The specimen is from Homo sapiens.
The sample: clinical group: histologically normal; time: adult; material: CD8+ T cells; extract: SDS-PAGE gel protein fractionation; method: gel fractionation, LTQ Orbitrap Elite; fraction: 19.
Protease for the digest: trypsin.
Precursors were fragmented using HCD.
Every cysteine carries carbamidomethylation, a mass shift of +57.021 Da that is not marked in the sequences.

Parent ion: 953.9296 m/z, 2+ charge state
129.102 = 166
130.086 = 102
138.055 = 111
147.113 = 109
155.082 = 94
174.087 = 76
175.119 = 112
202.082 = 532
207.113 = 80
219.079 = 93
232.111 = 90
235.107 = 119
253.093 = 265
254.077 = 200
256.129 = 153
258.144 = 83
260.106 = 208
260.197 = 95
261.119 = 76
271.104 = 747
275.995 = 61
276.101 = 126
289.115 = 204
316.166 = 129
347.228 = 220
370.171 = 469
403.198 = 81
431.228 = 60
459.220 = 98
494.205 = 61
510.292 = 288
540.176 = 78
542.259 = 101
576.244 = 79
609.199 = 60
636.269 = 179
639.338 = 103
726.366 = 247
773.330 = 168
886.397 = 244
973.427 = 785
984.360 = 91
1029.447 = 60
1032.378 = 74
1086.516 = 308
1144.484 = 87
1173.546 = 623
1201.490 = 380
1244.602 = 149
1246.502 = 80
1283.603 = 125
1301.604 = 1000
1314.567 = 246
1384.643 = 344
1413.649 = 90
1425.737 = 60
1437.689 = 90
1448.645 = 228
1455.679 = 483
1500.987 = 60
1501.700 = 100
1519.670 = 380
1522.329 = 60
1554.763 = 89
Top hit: NSSVAM[Oxidation]GASLSCSEYSLK (99%)
Modified residues: oxidation on M6
Monoisotopic mass: 1905.8448 Da
Intensity explained: 68%
Protein match: Copper homeostasis protein cutC homolog (CUTC, Q9NTM9)
Protein's organism: Homo sapiens
Order not fixed by the main ion series: N1-S2, G7-A8
Ion assignments:
y1	147.113
y2	260.197
y3	347.228
y4	510.292
y5	639.338
y6	726.366
y7	886.397
y8	973.427
y9	1086.516
y10	1173.546
y12	1301.604
y13	1448.645
y14	1519.670
b2	202.082
b3	289.115
b5	459.220
y1-H2O	129.102
y1-NH3	130.086
y12-H2O	1283.603
y13-CH4SO	1384.643
y14-CH4SO	1455.679
b3-H2O	271.104
b4-H2O	370.171
b6-CH4SO	542.259
a2	174.087
a3	261.119
a5	431.228
int AM[Oxidation]	219.079
int SVA	258.144
int AM[Oxidation]G	276.101
int CSEY	540.176